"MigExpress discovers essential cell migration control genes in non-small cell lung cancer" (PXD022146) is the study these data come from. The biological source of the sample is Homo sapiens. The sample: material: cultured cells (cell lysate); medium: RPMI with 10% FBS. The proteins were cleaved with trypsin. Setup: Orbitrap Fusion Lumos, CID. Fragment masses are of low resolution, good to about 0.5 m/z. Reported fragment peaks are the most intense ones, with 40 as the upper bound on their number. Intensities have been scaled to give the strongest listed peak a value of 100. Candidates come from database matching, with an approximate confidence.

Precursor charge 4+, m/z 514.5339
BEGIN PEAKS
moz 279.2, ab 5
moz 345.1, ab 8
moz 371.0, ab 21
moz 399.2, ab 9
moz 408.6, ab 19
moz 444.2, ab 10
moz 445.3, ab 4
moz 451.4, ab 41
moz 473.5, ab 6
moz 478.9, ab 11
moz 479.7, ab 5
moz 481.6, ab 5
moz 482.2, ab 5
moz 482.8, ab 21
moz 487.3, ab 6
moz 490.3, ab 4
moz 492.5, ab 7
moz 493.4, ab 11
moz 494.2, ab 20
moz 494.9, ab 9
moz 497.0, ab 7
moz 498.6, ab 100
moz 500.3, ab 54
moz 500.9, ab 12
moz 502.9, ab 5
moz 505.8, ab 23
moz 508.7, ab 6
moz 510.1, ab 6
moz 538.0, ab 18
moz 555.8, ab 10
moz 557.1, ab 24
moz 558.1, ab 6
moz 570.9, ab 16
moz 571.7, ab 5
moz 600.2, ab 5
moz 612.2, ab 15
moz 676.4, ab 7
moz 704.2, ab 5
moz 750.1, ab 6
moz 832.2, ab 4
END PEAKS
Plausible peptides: {"[TMT6plex]-VDGHK[TMT6plex]DIQM[Oxidation]PDGIR": 0.99}
Mods: a TMT 6/10/11-plex tag on the N-terminus, a TMT 6/10/11-plex tag on K5 and oxidation on M9 | Chemical formula: C82[13C]8H149N23[15N]2O27S | Error: +3.9 ppm | Matched intensity: 56% | Source protein: Cytoplasmic dynein 1 heavy chain 1 (DYNC1H1, Q14204) | Taxon: Homo sapiens | Observed mass: 2054.106 Da | Order not shown by the fragments: V1-D2, G3-K5, P10-D11, G12-R14
Ion assignments:
BEGIN PEAKS
moz 279.2, ab 5, annotation y5(2+)
moz 345.1, ab 8, annotation y3
moz 371.0, ab 21, annotation ?
moz 399.2, ab 9, annotation ?
moz 408.6, ab 19, annotation ?
moz 444.2, ab 10, annotation b2
moz 445.3, ab 4, annotation ?
moz 451.4, ab 41, annotation b8(3+)
moz 473.5, ab 6, annotation ?
moz 478.9, ab 11, annotation ?
moz 479.7, ab 5, annotation ?
moz 481.6, ab 5, annotation ?
moz 482.2, ab 5, annotation ?
moz 482.8, ab 21, annotation ?
moz 487.3, ab 6, annotation ?
moz 490.3, ab 4, annotation ?
moz 492.5, ab 7, annotation ?
moz 493.4, ab 11, annotation ?
moz 494.2, ab 20, annotation ?
moz 494.9, ab 9, annotation ?
moz 497.0, ab 7, annotation ?
moz 498.6, ab 100, annotation b5(2+)
moz 500.3, ab 54, annotation b9(3+)
moz 500.9, ab 12, annotation ?
moz 502.9, ab 5, annotation ?
moz 505.8, ab 23, annotation ?
moz 508.7, ab 6, annotation ?
moz 510.1, ab 6, annotation ?
moz 538.0, ab 18, annotation y12(3+)
moz 555.8, ab 10, annotation b6(2+)
moz 557.1, ab 24, annotation y5
moz 558.1, ab 6, annotation y5 M+1
moz 570.9, ab 16, annotation ?
moz 571.7, ab 5, annotation ?
moz 600.2, ab 5, annotation ?
moz 612.2, ab 15, annotation b7(2+)
moz 676.4, ab 7, annotation b8(2+)
moz 704.2, ab 5, annotation y6
moz 750.1, ab 6, annotation b9(2+)
moz 832.2, ab 4, annotation y7
END PEAKS